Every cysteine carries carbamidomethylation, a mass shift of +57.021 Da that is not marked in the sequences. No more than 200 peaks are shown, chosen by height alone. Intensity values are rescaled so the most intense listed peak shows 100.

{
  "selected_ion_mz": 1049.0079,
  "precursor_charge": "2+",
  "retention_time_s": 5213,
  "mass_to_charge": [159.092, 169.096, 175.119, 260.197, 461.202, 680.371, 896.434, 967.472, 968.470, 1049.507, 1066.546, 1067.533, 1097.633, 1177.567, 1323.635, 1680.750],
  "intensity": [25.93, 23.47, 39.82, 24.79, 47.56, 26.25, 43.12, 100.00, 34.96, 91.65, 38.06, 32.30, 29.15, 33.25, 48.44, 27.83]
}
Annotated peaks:
260.197 y2 +LK
680.371 y6
896.434 y8 +TD
967.472 y9 +A
1066.546 y10 +V
1323.635 y12 +EQ
169.096 b2 +AP
1177.567 y11-NH3
461.202 int PTFD
968.470 y9 isotope
Best candidate: APTFDELEQVATDTFGDLK (prob. 0.90)
PTMs: none
Molecular formula: C93H141N21O34
Mass error: +3.0 ppm
Intensity explained: 63%
Cleavages seen: 7 of 18
Taxon: Dreissena polymorpha
Order not fixed by the main ion series: A1-P2, T3-L7, E8-Q9, T12-D13, T14-D17, L18-K19

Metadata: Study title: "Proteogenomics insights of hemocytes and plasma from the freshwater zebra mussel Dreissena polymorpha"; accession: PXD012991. The analysed material came from Dreissena polymorpha. Enzyme: trypsin. Instrument: Q Exactive.